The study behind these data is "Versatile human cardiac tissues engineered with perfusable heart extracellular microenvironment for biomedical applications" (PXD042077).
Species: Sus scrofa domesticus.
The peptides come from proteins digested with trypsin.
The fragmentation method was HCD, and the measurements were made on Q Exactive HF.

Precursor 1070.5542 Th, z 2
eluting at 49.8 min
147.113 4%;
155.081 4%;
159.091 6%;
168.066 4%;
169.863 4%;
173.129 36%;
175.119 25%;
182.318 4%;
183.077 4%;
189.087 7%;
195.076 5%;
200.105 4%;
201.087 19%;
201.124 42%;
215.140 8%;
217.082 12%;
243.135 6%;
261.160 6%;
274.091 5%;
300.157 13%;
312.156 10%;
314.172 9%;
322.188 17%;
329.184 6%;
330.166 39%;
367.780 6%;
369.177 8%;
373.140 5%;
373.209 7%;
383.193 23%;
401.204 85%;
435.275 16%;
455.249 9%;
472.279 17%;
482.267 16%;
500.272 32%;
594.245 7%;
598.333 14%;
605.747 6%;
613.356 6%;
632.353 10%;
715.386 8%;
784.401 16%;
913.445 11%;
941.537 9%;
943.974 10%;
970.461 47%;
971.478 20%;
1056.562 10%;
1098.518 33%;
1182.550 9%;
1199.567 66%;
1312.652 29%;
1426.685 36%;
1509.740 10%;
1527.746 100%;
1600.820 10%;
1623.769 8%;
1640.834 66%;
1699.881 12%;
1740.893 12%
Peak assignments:
173.129  a2
175.119  y1
183.077  int(EA-H2O)
201.087  int(EA)
201.124  b2
215.140  int(IT)
243.135  int(LE)
261.160  int(LF)
300.157  int(EAV)
312.156  b3-H2O
314.172  int(LEA)
322.188  y2
329.184  int(ITN)
330.166  b3
373.209  a4
383.193  b4-H2O
401.204  b4
435.275  y3
472.279  a5
482.267  b5-H2O
500.272  b5
598.333  y4
613.356  b6
784.401  y5
913.445  y6
941.537  b9
970.461  y7
1098.518  y8
1182.550  y9-NH3
1199.567  y9
1312.652  y10
1426.685  y11
1509.740  y12-H2O
1527.746  y12
1640.834  y13
Peptide: SLEAVITNLTQGEE[Carbamidomethyl]YLFR
Probability: 90%
Competing matches: nothing close
Calculated mass: 2139.0848 Da
Error: +4.2 ppm
Intensity explained: 82%
Neutral mass: 2139.094 Da